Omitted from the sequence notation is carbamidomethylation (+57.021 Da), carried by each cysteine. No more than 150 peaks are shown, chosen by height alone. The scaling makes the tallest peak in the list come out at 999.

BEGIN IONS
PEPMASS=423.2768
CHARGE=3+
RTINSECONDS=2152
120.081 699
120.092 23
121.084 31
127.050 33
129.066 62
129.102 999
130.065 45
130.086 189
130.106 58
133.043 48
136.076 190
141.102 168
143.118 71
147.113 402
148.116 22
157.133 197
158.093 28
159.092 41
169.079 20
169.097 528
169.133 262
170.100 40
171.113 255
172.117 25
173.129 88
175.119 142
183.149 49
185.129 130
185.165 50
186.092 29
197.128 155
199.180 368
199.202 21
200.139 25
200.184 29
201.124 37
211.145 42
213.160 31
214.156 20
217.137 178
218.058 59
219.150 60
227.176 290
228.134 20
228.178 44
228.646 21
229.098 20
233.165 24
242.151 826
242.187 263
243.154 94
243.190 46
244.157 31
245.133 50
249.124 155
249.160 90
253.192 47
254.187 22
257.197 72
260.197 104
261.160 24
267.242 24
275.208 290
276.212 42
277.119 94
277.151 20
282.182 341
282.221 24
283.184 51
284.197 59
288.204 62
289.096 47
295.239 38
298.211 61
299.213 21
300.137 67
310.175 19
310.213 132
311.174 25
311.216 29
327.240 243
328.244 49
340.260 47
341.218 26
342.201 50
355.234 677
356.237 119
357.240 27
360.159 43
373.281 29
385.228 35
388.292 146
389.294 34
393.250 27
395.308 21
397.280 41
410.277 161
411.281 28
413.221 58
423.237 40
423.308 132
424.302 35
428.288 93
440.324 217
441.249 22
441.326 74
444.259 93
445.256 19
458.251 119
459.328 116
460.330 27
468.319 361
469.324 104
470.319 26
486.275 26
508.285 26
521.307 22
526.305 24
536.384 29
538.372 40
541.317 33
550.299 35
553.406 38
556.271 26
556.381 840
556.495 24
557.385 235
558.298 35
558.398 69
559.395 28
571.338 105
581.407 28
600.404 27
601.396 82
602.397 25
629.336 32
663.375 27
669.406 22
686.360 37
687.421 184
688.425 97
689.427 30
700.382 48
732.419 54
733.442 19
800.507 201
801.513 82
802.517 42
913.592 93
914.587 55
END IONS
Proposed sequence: IGALLLMPALKK
Certainty: 0.99
Modified residues: none | Monoisotopic mass: 1266.8098 Da | Precursor mass error: -0.9 ppm | Matched intensity: 53% | Cleavages seen: 10 of 11 | Precursor neutral mass: 1266.809 Da
Peak labels:
129.102,y1-H2O
130.086,y1-NH3
130.106,y1-H2O 13C
143.118,a2
147.113,y1
148.116,y1 13C
171.113,b2
172.117,b2 13C
214.156,a3
242.151,b3
243.154,b3 13C
244.157,b3 13C2
257.197,y2-H2O
275.208,y2
276.212,y2 13C
282.182,internal PAL
283.184,internal PAL 13C
298.211,internal ALL
299.213,internal ALL 13C
300.137,internal MPA
327.240,a4
328.244,a4 13C
340.260,internal LLL
355.234,b4
356.237,b4 13C
357.240,b4 13C2
388.292,y3
389.294,y3 13C
410.277,internal PALK
411.281,internal PALK 13C
413.221,internal LMPA
440.324,a5
441.326,a5 13C
459.328,y4
460.330,y4 13C
468.319,b5
469.324,b5 13C
553.406,a6
556.381,y5
557.385,y5 13C
581.407,b6
687.421,y6
688.425,y6 13C
689.427,y6 13C2
800.507,y7
801.513,y7 13C
802.517,y7 13C2
913.592,y8

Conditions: The digest was prepared with trypsin. Instrument = Q Exactive HF; fragmentation = HCD.